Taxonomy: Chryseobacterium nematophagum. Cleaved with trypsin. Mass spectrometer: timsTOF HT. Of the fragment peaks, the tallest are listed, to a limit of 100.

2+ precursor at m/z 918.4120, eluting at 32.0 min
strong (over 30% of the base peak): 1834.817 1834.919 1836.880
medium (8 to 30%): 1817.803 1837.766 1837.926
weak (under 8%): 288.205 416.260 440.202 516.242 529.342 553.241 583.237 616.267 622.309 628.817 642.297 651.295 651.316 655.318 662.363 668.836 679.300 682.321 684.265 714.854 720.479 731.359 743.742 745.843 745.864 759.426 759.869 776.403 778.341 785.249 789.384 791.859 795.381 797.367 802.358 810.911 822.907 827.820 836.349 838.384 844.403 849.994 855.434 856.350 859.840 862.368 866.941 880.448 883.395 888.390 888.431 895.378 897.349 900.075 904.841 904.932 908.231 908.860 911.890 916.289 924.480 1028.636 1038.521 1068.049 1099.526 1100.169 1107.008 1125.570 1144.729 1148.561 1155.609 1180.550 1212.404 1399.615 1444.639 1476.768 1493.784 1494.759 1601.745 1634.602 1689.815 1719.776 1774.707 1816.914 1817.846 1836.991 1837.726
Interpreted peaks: 288.21 -> y2, 416.26 -> y3, 529.34 -> y4, 1038.52 -> y9, 1125.57 -> y10, 1399.62 -> y12, 1601.75 -> y14
Top candidate: YATTNC[+57.0215]SGSDSYIQIR
Probability correct: 0.90
Mods: carbamidomethylation on C6; Explained intensity: 4%; Bonds covered: 7 of 15; Order not shown by the fragments: Y1-A2, N5-C6, G8-Y12, I15-R16